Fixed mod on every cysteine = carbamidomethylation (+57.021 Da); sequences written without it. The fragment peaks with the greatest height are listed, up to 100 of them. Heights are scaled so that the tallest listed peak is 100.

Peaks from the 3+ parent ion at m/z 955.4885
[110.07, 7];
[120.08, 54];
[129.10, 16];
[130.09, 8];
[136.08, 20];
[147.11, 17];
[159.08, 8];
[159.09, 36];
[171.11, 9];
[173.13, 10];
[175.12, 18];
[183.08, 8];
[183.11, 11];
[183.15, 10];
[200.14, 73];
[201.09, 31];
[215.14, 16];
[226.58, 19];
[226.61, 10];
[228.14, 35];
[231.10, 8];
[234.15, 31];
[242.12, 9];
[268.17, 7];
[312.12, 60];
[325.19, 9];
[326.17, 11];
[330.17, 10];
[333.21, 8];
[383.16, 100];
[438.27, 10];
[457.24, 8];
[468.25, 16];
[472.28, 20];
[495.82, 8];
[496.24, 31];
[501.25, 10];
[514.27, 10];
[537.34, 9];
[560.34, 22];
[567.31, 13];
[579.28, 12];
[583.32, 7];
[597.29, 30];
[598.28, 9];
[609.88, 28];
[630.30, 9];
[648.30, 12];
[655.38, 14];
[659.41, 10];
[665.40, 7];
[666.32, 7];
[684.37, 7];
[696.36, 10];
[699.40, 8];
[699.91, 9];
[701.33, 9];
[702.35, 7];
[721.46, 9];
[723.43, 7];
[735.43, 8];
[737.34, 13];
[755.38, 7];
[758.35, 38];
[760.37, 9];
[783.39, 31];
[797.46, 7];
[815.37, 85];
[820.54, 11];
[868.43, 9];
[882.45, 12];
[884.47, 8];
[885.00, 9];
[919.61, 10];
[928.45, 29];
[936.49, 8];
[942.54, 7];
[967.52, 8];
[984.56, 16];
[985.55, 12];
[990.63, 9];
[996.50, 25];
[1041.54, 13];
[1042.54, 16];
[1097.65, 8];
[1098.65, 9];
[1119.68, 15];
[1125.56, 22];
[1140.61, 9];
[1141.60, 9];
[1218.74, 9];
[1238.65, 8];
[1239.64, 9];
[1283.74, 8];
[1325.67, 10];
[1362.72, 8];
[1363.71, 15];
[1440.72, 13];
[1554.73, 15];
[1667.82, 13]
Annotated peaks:
y1: 147.11
y2: 234.15
y3: 333.21
y5: 567.31
y6: 696.36
y7: 783.39
y8: 882.45
y9: 996.50
y10: 1125.56
y11: 1238.65
y12: 1325.67
y14: 1554.73
y15: 1667.82
b2: 183.08
b3: 312.12
b4: 383.16
b5: 496.24
b6: 597.29
b9: 868.43
y1-H2O: 129.10
y1-NH3: 130.09
b6-H2O: 579.28
b7-H2O: 666.32
b8-H2O: 737.34
a5: 468.25
internal TEV: 330.17
immonium F: 120.08
Call: [-17.0265]-QAEAITSAITEVLNDSLENVSESFVSK
P(correct): 0.90
Mods: cyclisation to pyroglutamate on the N-terminus
Molecular formula: C123H198N30O48
Bond coverage: 19 of 26
Protein: Uncharacterized protein (At2g16460, A0A178VYD8)
Protein positions: 73-99
Organism: Arabidopsis thaliana
Observed mass: 2863.444 Da

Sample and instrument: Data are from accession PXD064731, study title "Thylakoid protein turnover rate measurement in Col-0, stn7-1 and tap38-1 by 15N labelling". The sample derives from Arabidopsis thaliana. Sample conditions: strain: Col-0; genotype: wild type; treatment: 15N metabolic labelling. The peptides result from digestion with trypsin. Acquisition details: instrument Orbitrap Exploris 240, fragmentation HCD.